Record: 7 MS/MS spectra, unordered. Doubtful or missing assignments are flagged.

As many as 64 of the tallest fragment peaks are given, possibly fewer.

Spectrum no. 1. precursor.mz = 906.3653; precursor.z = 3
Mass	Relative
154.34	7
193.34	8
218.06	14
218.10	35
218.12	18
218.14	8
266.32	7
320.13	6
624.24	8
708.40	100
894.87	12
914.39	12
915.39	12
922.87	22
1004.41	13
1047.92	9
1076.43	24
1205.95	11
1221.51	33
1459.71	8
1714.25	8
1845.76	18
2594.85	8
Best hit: TC[+71.0371]KDFDEC[+71.0371]SVYGTC[+71.0371]SQLC[+71.0371]TNTD - 50% or anything else - 50%
Identified fragments: 624.24 y5; 1221.51 y20++

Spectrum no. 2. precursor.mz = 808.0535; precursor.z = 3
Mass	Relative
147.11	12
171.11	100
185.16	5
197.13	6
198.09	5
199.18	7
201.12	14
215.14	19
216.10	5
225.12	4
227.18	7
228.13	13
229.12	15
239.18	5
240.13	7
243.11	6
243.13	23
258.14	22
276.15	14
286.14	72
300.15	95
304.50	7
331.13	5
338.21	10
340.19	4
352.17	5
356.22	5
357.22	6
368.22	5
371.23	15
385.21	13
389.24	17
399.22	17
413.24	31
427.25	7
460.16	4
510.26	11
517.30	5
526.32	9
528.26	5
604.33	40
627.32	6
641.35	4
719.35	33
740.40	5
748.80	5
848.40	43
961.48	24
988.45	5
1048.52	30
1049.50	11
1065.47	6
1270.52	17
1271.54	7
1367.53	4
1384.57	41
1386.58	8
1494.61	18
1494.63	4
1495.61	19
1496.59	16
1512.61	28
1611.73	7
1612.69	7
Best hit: AVELLGDIVQNC[+119.0041]SLEDSQIEK - 40% or anything else - 60%
Identified fragments: 147.11 y1; 171.11 b2; 198.09 int. SQ-H2O; 199.18 int. LL-CO; 201.12 int. SL; 215.14 int. EL-CO; 216.10 int. SQ; 225.12 int. EL-H2O; 227.18 int. LL; 228.13 int. VQ; 229.12 int. VE; 243.11 int. QN; 243.13 int. EL; 258.14 y2-H2O; 276.15 y2; 286.14 int. LGD; 300.15 b3; 331.13 int. DSQ; 338.21 int. ELL-H2O; 356.22 int. ELL; 371.23 y3-H2O; 385.21 int. GDIV; 389.24 y3; 399.22 int. LLGD; 413.24 b4; 517.30 y4; 526.32 b5; 604.33 y5; 719.35 y6; 848.40 y7; 961.48 y8; 1048.52 y9; 1270.52 y10; 1367.53 y11-NH3; 1384.57 y11; 1494.63 y12-H2O

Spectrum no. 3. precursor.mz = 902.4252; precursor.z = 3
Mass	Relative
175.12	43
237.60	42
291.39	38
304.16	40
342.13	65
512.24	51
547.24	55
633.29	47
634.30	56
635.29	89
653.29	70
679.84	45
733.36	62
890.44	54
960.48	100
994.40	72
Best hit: HGEEVTPEDVLSAAM(+15.99)YPDVFAHFK - 35% or anything else - 65%
Identified fragments: 342.13 int. PED; 547.24 b10++; 635.29 b6-H2O; 653.29 b6; 960.48 y8; 994.40 b9

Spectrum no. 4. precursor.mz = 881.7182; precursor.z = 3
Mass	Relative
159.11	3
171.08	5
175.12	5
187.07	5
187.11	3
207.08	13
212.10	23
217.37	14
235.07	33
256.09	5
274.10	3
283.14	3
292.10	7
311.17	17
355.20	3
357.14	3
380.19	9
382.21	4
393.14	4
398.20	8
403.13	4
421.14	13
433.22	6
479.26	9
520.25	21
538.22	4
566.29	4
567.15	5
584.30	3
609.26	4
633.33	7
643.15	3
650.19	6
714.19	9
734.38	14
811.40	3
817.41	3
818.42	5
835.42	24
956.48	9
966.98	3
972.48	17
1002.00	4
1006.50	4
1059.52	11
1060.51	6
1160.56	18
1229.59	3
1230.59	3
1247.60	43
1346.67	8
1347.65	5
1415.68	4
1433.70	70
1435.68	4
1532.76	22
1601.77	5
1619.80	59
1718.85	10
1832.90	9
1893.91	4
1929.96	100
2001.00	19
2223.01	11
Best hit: M[+15.9949]SGEC[+119.0041]APNVSVSVSTSHTTISGGGSR - 40% or anything else - 60%
Identified fragments: 159.11 int. VS-CO; 171.08 b2-CH4SO; 175.12 y1; 187.07 int. GE; 187.11 int. VS; 207.08 a2; 212.10 int. PN; 235.07 b2; 256.09 int. SGE-H2O; 274.10 int. SGE; 283.14 int. APN; 292.10 b3; 311.17 int. PNV; 357.14 b4-CH4SO; 382.21 int. APNV; 393.14 a4; 398.20 int. PNVS; 403.13 b4-H2O; 421.14 b4; 433.22 y5; 520.25 y6; 584.30 int. PNVSVS; 633.33 y7; 643.15 b5; 650.19 b6-CH4SO; 714.19 b6; 734.38 y8; 817.41 y9-H2O; 835.42 y9; 956.48 y20-H2O++; 972.48 y10; 1059.52 y11; 1160.56 y12; 1229.59 y13-H2O; 1230.59 y13-NH3; 1247.60 y13; 1346.67 y14; 1415.68 y15-H2O; 1433.70 y15; 1532.76 y16; 1601.77 y17-H2O; 1619.80 y17; 1718.85 y18; 1832.90 y19; 1929.96 y20; 2001.00 y21; 2223.01 y22

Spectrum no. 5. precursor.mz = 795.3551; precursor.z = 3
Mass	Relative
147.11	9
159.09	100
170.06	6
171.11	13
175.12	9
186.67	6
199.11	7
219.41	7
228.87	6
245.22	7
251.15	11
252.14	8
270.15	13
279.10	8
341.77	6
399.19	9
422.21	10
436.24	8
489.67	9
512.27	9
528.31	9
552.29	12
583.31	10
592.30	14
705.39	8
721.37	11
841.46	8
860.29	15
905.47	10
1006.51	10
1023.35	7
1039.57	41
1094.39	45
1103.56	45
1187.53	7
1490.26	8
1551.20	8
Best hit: no peptide assigned

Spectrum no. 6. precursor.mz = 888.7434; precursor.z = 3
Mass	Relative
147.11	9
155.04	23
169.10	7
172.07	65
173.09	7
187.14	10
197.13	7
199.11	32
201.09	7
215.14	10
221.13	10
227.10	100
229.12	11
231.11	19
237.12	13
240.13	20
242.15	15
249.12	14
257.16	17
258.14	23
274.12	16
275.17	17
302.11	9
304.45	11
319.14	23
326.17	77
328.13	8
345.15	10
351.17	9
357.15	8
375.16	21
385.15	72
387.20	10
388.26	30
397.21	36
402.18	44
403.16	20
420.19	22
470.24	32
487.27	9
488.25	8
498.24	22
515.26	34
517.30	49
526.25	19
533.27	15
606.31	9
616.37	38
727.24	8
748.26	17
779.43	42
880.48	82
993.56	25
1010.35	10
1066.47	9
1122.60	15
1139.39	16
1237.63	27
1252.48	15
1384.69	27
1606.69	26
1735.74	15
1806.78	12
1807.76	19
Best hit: GNFTLPEVAEC[+119.0041]FDEITYVELQK - 40% or anything else - 60%
Identified fragments: 147.11 y1; 155.04 b2-NH3; 172.07 b2; 173.09 int. AE-CO; 187.14 int. TL-CO; 197.13 int. TL-H2O; 199.11 int. PE-CO; 201.09 int. AE; 215.14 int. TL; 221.13 int. FT-CO; 227.10 int. PE; 229.12 int. EV; 231.11 int. FT-H2O; 242.15 int. LQ; 249.12 int. FT; 257.16 y2-H2O; 258.14 y2-NH3; 275.17 y2; 302.11 b3-NH3; 319.14 b3; 326.17 int. PEV; 388.26 y3; 397.21 int. PEVA; 402.18 b4-H2O; 403.16 b4-NH3; 420.19 b4; 515.26 b5-H2O; 517.30 y4; 526.25 int. PEVAE; 533.27 b5; 616.37 y5; 748.26 int. PEVAEC[+119.0041]; 779.43 y6; 880.48 y7; 993.56 y8; 1066.47 y17++; 1122.60 y9; 1237.63 y10; 1384.69 y11; 1606.69 y12; 1735.74 y13; 1806.78 y14

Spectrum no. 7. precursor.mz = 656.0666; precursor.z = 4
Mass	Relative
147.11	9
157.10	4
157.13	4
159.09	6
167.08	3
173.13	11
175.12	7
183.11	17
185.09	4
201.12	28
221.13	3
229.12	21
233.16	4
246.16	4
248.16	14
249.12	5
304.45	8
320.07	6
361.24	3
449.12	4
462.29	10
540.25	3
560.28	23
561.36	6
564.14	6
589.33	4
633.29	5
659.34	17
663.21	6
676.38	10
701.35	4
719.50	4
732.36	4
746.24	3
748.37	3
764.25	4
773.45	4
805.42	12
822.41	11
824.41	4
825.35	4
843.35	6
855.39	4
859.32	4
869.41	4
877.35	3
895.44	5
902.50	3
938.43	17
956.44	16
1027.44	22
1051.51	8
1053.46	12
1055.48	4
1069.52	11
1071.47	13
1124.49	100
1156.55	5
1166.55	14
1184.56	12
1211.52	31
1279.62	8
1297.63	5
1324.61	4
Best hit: LDLTGPHFESSILSPC[+119.0041]EDVTLTK - 40% or anything else - 60%
Identified fragments: 147.11 y1; 157.10 int. SP-CO; 167.08 int. SP-H2O; 185.09 int. SP; 201.12 a2; 229.12 b2; 248.16 y2; 320.07 int. PC[+119.0041]; 361.24 y3; 449.12 int. PC[+119.0041]E; 462.29 y4; 540.25 b10-H2O++; 561.36 y5; 564.14 int. PC[+119.0041]ED; 663.21 int. PC[+119.0041]EDV; 676.38 y6; 764.25 int. PC[+119.0041]EDVT; 805.42 y7; 1027.44 y8; 1071.47 b19-H2O++; 1124.49 y9; 1166.55 b11-H2O; 1184.56 b11; 1211.52 y10; 1279.62 b12-H2O; 1297.63 b12; 1324.61 y11

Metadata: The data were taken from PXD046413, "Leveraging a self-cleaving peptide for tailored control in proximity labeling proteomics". Sample: Homo sapiens. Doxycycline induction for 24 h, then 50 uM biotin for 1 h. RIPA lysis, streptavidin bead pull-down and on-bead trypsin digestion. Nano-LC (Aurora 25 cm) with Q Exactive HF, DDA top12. enzyme=trypsin. For these measurements the instrument was Q Exactive HF. The peak lists were processed by MaxQuant, which moves fragments of known charge to their 1+ m/z.